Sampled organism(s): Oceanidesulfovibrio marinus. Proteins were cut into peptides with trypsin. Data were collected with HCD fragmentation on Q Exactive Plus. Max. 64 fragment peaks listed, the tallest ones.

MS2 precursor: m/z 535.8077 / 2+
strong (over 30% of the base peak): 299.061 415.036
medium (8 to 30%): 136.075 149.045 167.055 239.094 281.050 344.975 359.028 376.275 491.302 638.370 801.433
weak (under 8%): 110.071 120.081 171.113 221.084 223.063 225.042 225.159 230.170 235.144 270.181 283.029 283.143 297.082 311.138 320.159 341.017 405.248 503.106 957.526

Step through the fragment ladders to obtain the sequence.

With m/z 535.8077 and charge 2+, the precursor has a neutral mass of 1069.601 Da.

y series from the C-terminal end, starting value H2O + H+ (19.018):
y1 376.275: +357.257 = K(+229.16)
y2 491.302: +115.027 = D
y3 638.370: +147.068 = F
y4 801.433: +163.063 = Y
y(n) 957.526: +156.093 = possibly R, or G + V
Spacing between the final y ion and MH+: 113.08 = L/I

Stepping through the b ions from the N-terminus, beginning from a proton (1.007):
b2 171.113: +170.106 = possibly A + V, or G + L/I
b3 270.181: +99.068 = V

b 171.113 plus y 957.526 differs from the neutral mass plus two protons by 57.02 = G

Peptide match IGVYFDK(+229.16); calc. mass 1069.601 Da. The mass differences alone cannot distinguish L from I.

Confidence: 99%
Labelled peaks: 120.081 = imm(F), 136.075 = imm(Y), 171.113 = b2, 230.170 = intact tag, 270.181 = b3, 320.159 = internal-GVY, 376.275 = y1, 491.302 = y2, 638.370 = y3, 801.433 = y4, 957.526 = y6